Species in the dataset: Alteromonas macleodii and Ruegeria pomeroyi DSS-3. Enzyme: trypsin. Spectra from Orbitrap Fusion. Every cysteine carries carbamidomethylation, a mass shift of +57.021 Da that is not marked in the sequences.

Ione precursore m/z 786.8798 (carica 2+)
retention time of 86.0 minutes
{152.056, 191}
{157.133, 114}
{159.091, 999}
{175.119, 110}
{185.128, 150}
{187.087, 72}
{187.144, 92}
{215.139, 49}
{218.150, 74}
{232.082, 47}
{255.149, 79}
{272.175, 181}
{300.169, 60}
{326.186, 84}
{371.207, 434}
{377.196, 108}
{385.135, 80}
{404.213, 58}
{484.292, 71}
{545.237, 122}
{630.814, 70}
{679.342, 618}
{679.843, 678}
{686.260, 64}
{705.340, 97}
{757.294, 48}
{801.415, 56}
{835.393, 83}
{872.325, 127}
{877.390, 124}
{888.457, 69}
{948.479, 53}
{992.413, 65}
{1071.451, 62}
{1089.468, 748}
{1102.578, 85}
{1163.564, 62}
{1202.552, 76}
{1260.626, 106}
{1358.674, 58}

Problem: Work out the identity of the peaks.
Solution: a2 at 157.13, immonium W at 159.09, b2 at 185.13, y2 at 218.15, int. IW-CO at 272.18, int. IW at 300.17, b3 at 371.21, int. PDGD at 385.14, y4 at 404.21, b4 at 484.29, y11++ at 545.24, y7 at 705.34, y9 at 877.39, y10 at 992.41, y11-H2O at 1071.45, y11 at 1089.47, y12 at 1202.55

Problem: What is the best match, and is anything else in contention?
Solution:
  AIWLPDGDTAEADAK	firm